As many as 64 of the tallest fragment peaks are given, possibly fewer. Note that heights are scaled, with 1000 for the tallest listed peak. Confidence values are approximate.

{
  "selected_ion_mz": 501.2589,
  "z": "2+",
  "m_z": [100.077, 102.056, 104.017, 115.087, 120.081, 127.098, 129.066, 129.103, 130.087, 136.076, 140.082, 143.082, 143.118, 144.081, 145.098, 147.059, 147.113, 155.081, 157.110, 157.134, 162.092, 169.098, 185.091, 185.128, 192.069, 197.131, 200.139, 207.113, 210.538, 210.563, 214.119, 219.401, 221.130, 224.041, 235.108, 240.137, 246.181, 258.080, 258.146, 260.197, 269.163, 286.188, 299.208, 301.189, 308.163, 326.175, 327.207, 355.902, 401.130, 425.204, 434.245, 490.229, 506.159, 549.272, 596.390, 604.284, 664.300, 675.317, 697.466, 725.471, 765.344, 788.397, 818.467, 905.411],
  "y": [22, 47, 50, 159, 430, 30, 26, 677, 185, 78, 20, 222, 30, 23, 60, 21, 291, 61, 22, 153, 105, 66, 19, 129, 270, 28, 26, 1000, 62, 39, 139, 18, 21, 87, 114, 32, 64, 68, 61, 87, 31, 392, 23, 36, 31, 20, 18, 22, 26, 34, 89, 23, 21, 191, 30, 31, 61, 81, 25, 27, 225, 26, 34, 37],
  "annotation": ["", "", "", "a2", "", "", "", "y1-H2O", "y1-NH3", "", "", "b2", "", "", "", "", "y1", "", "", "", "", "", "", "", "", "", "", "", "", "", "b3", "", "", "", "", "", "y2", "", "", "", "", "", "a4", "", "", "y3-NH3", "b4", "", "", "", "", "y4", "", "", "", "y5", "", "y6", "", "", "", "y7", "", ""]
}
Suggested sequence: AAALANM[+15.9949]D[-18.0106]VK
Est. probability: 90%
Chemical formula: C42H72N12O14S; Calculated mass: 1000.5012 Da; Mass error: +2.1 ppm; Bonds covered: 7 of 9; Source protein: Aspartate ammonia-lyase (ansB, P26899); Protein positions: 58-67; Organism: Bacillus subtilis

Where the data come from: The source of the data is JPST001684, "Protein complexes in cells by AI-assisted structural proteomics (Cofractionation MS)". The sample under study is from Bacillus subtilis subsp. subtilis str. 168. Protease for the digest: trypsin. MS/MS acquired on Q Exactive.